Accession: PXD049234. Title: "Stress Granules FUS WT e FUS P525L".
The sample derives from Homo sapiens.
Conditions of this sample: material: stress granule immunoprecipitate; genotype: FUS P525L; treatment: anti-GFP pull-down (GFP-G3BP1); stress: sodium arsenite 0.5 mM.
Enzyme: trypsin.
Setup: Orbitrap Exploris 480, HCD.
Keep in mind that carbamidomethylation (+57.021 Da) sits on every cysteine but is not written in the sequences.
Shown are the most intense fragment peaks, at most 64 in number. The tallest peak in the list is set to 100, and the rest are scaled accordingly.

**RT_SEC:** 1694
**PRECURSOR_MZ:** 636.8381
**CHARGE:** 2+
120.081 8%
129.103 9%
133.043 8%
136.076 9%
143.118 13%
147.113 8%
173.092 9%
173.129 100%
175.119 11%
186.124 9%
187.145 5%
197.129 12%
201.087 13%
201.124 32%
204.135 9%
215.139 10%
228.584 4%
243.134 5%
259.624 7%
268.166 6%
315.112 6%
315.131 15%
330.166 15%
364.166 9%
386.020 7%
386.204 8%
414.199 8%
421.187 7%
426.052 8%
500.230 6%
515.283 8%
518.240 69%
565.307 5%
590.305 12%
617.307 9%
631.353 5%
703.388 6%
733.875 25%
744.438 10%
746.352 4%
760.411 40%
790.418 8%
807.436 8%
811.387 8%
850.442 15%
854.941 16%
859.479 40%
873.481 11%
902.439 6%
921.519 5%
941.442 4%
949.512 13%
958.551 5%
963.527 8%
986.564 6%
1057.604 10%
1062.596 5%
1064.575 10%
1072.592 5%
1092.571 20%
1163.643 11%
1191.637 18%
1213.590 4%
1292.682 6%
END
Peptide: AENVVGIGTWAR 99%
Elemental formula: C56H89N17O17
Calculated monoisotopic mass: 1271.6622 Da
Error: -0.5 ppm
Backbone bonds with an ion: 7 of 11
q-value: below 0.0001
Source protein: Armadillo repeat-containing X-linked protein 4 (ARMCX4, Q5H9R4)
Position in protein: 1171-1182
Taxon: Homo sapiens
Observed mass: 1271.662 Da
Order taken from the database: A1-E2, G8-A11
Assigned peaks: a2 (173.092), y1 (175.119), b2 (201.087), b3 (315.131), a4 (386.204), b4 (414.199), y5 (590.305), y6 (703.388), y7 (760.411), y8 (859.479), y9 (958.551), y10 (1072.592)